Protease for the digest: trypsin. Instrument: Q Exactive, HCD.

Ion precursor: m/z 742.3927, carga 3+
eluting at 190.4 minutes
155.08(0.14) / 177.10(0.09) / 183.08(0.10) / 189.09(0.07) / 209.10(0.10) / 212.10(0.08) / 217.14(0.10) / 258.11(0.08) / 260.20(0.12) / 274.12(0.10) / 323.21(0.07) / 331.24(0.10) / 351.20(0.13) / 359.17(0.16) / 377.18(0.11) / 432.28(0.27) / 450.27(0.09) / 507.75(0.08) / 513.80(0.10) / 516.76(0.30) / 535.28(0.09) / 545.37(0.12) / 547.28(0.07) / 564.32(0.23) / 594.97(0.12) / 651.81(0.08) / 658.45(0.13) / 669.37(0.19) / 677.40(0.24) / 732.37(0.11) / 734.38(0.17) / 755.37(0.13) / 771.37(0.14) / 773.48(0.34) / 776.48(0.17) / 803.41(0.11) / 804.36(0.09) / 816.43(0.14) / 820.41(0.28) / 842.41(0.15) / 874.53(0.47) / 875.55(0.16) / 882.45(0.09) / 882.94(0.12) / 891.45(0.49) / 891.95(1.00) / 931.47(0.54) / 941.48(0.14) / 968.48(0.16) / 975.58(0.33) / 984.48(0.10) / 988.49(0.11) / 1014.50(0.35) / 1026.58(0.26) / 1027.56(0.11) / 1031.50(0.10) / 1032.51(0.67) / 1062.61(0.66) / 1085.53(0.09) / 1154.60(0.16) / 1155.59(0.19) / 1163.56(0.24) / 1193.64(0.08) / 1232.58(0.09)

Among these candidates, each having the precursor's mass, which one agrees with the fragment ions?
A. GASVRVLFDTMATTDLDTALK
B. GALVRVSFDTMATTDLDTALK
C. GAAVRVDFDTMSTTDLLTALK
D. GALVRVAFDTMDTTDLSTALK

GAAVRVDFDTMSTTDLLTALK, listed as C. Matching b and y ions: 3 for A, 3 for B, 16 for C and 3 for D.

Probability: 0.90
Ion assignments:
| m/z | ion |
|---|---|
| 1032.51 | b10 |
| 1062.61 | y10 |
| 931.47 | b9 |
| 874.53 | y8 |
| 1014.50 | b10-18 |
| 773.48 | y7 |
| 975.58 | y9 |
| 516.76 | b10^2 |
| 432.28 | y4 |
| 1163.56 | b11 |
| 669.37 | b7 |
| 816.43 | b8 |
| 658.45 | y6 |
| 545.37 | y5 |
| 260.20 | y2 |
| 331.24 | y3 |
| 1031.50 | b20-17^2 |
| 1232.58 | b12-18 |
| 507.75 | b10-18^2 |
| 1193.64 | y11 |
| 189.09 | int ST |